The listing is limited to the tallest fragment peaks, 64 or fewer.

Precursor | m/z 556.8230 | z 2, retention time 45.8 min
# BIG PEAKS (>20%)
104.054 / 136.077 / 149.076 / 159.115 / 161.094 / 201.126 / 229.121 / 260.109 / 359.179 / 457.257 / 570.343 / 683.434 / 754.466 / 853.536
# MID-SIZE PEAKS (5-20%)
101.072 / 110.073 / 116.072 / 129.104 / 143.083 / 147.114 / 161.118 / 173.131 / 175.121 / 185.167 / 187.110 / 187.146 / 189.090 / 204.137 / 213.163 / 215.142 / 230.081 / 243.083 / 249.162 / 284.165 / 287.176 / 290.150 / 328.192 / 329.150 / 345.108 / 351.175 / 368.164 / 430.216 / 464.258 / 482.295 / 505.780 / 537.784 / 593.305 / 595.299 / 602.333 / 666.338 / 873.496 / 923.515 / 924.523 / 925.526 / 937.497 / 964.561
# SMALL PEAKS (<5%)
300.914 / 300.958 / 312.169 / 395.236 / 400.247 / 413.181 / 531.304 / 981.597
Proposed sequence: MQVAIIGAGPR - confident
Molecular formula: C48H85N15O13S | Calculated monoisotopic mass: 1111.6172 Da | Precursor error: +12.8 ppm | Matched intensity: 48% | Backbone bonds with an ion: 7 of 10 | Residues whose order the peaks leave open: G7-P10
Identified fragments: b2 260.109 | y9 853.536 | y8 754.466 | M immonium 104.054 | y6 570.343 | y5 457.257 | y7 683.434 | b3 359.179 | b2-NH3 243.083 | b4 430.216 | Q immonium 101.072 | y10-NH3 964.561 | y1 175.121 | y3-NH3 312.169 | y10 981.597
Looks chimeric with: TSLYQHGTLAMLM[+15.9949]GK, 3+, precursor 556.29. Ions: y1 147.114 | b2 189.090 | y2 204.137 | y3 351.175 | y4 464.258 | y5 595.299 | y6 666.338 | y9 937.497

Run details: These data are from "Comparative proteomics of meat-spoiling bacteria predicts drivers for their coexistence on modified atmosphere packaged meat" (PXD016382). Sample details: material: bacterial cells; medium: meat simulation medium; time: exponential growth phase. The peptides result from digestion with trypsin. Mass spectrometer: Q Exactive HF-X. Fragmentation method: HCD.